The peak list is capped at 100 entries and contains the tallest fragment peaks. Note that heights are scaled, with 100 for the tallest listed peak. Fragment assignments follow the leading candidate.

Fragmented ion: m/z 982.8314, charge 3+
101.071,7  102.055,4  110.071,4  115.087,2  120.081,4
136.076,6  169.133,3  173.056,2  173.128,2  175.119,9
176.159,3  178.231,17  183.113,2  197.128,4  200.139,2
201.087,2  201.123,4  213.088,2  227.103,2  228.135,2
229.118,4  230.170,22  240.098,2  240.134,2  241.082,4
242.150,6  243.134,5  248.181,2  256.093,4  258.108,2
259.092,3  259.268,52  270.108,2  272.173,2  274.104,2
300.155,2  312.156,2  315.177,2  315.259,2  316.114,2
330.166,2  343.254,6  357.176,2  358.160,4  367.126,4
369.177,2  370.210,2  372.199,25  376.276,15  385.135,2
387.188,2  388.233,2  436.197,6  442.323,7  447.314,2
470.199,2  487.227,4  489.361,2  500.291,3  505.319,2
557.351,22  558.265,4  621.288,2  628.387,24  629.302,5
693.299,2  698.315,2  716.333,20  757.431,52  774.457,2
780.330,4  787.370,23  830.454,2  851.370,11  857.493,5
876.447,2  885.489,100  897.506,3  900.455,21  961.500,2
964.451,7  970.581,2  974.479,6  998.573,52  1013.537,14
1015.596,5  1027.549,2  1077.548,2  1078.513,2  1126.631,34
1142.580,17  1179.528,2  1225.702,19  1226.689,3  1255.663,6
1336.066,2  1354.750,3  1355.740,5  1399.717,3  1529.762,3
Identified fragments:
- y1, 175.12
- y4, 436.20
- y7, 693.30
- y8, 780.33
- y9, 851.37
- y10, 964.45
- b1, 343.25
- b2, 442.32
- b3, 557.35
- b4, 628.39
- b5, 757.43
- b6, 885.49
- b7, 998.57
- b8, 1126.63
- b9, 1225.70
- b10, 1354.75
- y3-CH4SO, 315.18
- y4-CH4SO, 372.20
- y5-CH4SO, 487.23
- y6-CH4SO, 558.27
- y7-CH4SO, 629.30
- y8-CH4SO, 716.33
- y9-CH4SO, 787.37
- y10-CH4SO, 900.46
- y11-CH4SO, 1013.54
- y12-CH4SO, 1142.58
- y13-CH4SO, 1255.66
- y15-CH4SO, 1399.72
- a1, 315.26
- a6, 857.49
- a7, 970.58
- prec-CH4SO^3, 961.50
- internal DG, 173.06
- internal SL-CO, 173.13
- internal SL-H2O, 183.11
- internal QV-CO, 200.14
- internal AE, 201.09
- internal SL, 201.12
- internal QV, 228.14
- internal VE, 229.12
- internal EQ-H2O, 240.10
- internal EE-H2O, 241.08
- internal QL, 242.15
- internal LE, 243.13
- internal EGS-H2O, 256.09
- internal EQ, 258.11
- internal EE, 259.09
- internal EGS, 274.10
- internal SLE-H2O, 312.16
- internal DAE, 316.11
- internal SLE, 330.17
- internal QVE, 357.18
- internal VEE, 358.16
- internal QLQ, 370.21
- internal EGSL, 387.19
- immonium Q, 101.07
- immonium E, 102.06
- cleaved tag, 230.17
First choice: [TMT6plex]-IVDAEQLQVEEGSLEIIASAADGGM[Oxidation]R (confidence 99%)
Modified residues: a TMT 6/10/11-plex tag on the N-terminus and oxidation on M25; Theoretical neutral mass: 2945.4855 Da; Explained intensity: 76%; Backbone bonds with an ion: 16 of 25; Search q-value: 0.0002; From protein: DNA polymerase III subunit tau (dnaX, P09122); Location: 190-215; Measured neutral mass: 2945.472 Da

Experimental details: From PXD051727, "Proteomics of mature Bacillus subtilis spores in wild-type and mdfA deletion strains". Origin (species): Bacillus subtilis PY79. Recorded for this sample: strain: PY79; material: mature spores; extract: high pH reversed-phase peptide fraction; fraction: 2. The enzyme used for digestion was trypsin. The peptides were measured on Orbitrap Fusion.